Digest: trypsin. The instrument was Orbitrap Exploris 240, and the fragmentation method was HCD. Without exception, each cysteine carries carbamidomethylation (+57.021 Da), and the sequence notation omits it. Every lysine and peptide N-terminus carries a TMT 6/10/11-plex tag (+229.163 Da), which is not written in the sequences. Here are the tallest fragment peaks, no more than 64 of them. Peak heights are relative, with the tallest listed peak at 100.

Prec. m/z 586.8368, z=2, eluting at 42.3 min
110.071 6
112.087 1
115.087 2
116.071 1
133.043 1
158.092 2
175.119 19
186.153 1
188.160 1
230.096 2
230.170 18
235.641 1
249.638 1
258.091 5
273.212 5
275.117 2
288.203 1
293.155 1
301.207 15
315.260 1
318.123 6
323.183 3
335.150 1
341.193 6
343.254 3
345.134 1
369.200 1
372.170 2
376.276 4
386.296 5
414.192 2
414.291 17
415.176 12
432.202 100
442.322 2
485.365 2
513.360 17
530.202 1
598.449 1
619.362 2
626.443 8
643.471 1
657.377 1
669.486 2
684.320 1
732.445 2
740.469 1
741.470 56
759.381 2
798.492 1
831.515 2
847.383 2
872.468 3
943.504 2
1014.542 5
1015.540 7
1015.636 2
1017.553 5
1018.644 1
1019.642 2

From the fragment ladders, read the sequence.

The precursor ion (m/z 586.8368, charge 2+) has a neutral mass of 1171.659 Da.

Reading from the C-terminal end, the y series starts at water plus a proton (19.018):
y1 175.119: +156.101 = R
y2 335.150: +160.031 = C(+57.02)
y3 432.202: +97.052 = P
y(n) 759.381: +327.179 = residues not identified by this step
y(n) 872.468: +113.087 = L/I
Spacing between the final y ion and MH+: 300.20 = A with the terminal +229.16

Start at 1.007 (a proton) and follow the b series from the N-terminus:
b1 301.207: +300.200 = A with the terminal +229.16
b2 414.291: +113.084 = L/I
b3 513.360: +99.069 = V
b4 626.443: +113.083 = L/I
b5 741.470: +115.027 = D
Last b ion to MH+ minus water: 413.19 = residues not identified by this step

The spectrum is assigned to AIVLDPCR, calculated mass 1171.659 Da. Note that the steps do not separate L from I.

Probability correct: 99%
Peak assignments: 175.119 (y1); 335.150 (y2); 432.202 (y3); 759.381 (y6); 872.468 (y7); 301.207 (b1); 414.291 (b2); 513.360 (b3); 626.443 (b4); 741.470 (b5); 158.092 (y1-NH3); 318.123 (y2-NH3); 414.192 (y3-H2O); 415.176 (y3-NH3); 530.202 (y4-NH3); 273.212 (a1); 386.296 (a2); 485.365 (a3); 598.449 (a4); 230.096 (internal-PC-CO); 258.091 (internal-PC); 112.087 (imm. R-NH3); 133.043 (imm. C(cam)); 230.170 (whole tag)